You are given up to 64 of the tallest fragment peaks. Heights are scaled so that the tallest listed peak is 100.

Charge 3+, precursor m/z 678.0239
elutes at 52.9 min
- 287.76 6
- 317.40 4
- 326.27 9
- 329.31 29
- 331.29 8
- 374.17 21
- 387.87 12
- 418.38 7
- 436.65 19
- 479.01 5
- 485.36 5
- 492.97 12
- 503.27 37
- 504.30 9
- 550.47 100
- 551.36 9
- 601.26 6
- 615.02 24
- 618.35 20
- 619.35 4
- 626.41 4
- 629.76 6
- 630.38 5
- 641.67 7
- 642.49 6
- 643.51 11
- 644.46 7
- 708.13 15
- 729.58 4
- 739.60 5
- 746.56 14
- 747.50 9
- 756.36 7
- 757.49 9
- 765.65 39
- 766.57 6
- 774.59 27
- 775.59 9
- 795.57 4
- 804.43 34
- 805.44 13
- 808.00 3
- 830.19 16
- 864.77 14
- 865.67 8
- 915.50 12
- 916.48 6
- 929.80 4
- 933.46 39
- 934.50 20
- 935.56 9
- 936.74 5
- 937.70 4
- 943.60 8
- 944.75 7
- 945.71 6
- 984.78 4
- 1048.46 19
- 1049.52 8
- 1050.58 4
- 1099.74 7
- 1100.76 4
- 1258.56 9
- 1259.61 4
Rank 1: (+304.21)-LRSIPLDEGEDEAQR (confidence 0.99)
Chemical formula: C78[13C]7H142N25[15N]O31
Theoretical neutral mass: 2031.0540 Da
Error: -2.0 ppm
Cleavages seen: 11 of 14
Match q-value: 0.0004
Observed mass: 2031.050 Da
Order not fixed by the main ion series: G9-E10, A13-R15
Peak annotations:
- 287.76 6 (b2^2)
- 317.40 4 (n/a)
- 326.27 9 (n/a)
- 329.31 29 (n/a)
- 331.29 8 (b3^2)
- 374.17 21 (y3 or y6^2)
- 387.87 12 (b4^2)
- 418.38 7 (b1)
- 436.65 19 (b5^2)
- 479.01 5 (n/a)
- 485.36 5 (y4-H2O)
- 492.97 12 (b6^2)
- 503.27 37 (y4)
- 504.30 9 (y4 iso1)
- 550.47 100 (b7^2)
- 551.36 9 (n/a)
- 601.26 6 (n/a)
- 615.02 24 (b8^2)
- 618.35 20 (y5)
- 619.35 4 (y5 iso1)
- 626.41 4 (n/a)
- 629.76 6 (y11^2)
- 630.38 5 (n/a)
- 641.67 7 (n/a)
- 642.49 6 (n/a)
- 643.51 11 (b3-H2O or b9^2)
- 644.46 7 (n/a)
- 708.13 15 (b10^2)
- 729.58 4 (n/a)
- 739.60 5 (n/a)
- 746.56 14 (a4)
- 747.50 9 (n/a)
- 756.36 7 (n/a)
- 757.49 9 (n/a)
- 765.65 39 (b11^2)
- 766.57 6 (n/a)
- 774.59 27 (b4)
- 775.59 9 (b4 iso1)
- 795.57 4 (n/a)
- 804.43 34 (y7)
- 805.44 13 (y7 iso1)
- 808.00 3 (y14^2)
- 830.19 16 (b12^2)
- 864.77 14 (n/a)
- 865.67 8 (n/a)
- 915.50 12 (n/a)
- 916.48 6 (n/a)
- 929.80 4 (n/a)
- 933.46 39 (y8)
- 934.50 20 (y8 iso1)
- 935.56 9 (n/a)
- 936.74 5 (n/a)
- 937.70 4 (n/a)
- 943.60 8 (n/a)
- 944.75 7 (n/a)
- 945.71 6 (n/a)
- 984.78 4 (b6)
- 1048.46 19 (y9)
- 1049.52 8 (y9 iso1)
- 1050.58 4 (n/a)
- 1099.74 7 (b7)
- 1100.76 4 (b7 iso1)
- 1258.56 9 (y11)
- 1259.61 4 (y11 iso1)

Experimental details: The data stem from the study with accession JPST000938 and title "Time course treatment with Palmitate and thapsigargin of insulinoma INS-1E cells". Material from Rattus rattus was analysed. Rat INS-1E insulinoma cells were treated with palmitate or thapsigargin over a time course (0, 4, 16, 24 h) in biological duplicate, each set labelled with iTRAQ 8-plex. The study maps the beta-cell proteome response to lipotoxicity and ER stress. Sample conditions: material: INS-1E insulinoma cells; strain: INS-1E. Proteolytic enzyme: trypsin. Precursors were fragmented using CID; instrument: LTQ Orbitrap Velos. MS2 resolution: low (0.5 m/z tolerance).